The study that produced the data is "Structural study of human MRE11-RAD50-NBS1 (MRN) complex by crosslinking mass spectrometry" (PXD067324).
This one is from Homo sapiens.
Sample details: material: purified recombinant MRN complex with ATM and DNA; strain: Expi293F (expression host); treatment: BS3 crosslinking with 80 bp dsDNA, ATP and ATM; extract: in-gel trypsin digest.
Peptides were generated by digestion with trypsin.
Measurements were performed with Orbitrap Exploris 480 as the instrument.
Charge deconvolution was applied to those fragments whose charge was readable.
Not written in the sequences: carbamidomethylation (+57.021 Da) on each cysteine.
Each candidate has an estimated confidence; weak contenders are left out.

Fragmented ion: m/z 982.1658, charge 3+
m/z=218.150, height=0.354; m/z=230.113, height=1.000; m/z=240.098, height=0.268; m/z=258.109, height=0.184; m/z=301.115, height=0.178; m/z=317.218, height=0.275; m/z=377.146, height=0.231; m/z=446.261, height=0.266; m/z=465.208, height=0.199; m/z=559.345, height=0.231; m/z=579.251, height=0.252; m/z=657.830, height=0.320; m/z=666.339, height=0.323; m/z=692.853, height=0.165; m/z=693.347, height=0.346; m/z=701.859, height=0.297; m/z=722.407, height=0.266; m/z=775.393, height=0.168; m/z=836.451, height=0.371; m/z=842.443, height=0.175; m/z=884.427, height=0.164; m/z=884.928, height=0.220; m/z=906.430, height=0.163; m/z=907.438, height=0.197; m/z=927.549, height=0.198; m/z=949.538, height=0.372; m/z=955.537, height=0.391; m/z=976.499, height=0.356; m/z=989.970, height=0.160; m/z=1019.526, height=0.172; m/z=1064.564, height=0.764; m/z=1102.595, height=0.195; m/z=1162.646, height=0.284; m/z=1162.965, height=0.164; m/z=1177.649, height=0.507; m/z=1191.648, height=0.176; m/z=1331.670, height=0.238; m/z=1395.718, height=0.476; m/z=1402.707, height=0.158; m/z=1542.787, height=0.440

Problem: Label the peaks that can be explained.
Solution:
y2 +AK	218.150
y3 +V	317.218
y4 +E	446.261
y5 +L	559.345
y6 +Y	722.407
y7 +N	836.451
y8 +L	949.538
y9 +D	1064.564
y10 +L	1177.649
y11 +W[Dioxidation]	1395.718
y12 +F	1542.787
b8	842.443
b9 +I	955.537
b10 +F	1102.595
b12 +ND	1331.670
b12^2+	666.339
b13 +A	1402.707
b13^2+	701.859
b14^2+ +F	775.393
b15^2+ +W[Dioxidation]	884.427
b12-17^2+	657.830
b13-18^2+	692.853
b13-17^2+	693.347
b17-17^2+	989.970
precursor-17^3+	976.499
internal-NDA	301.115
internal-FND	377.146
b15^2+ isotope	884.928

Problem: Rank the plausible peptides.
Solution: QKRPSSGTIFNDAFW[Dioxidation]LDLNYLEVAK (90%)

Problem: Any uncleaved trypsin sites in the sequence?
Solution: After K2; 1 in total.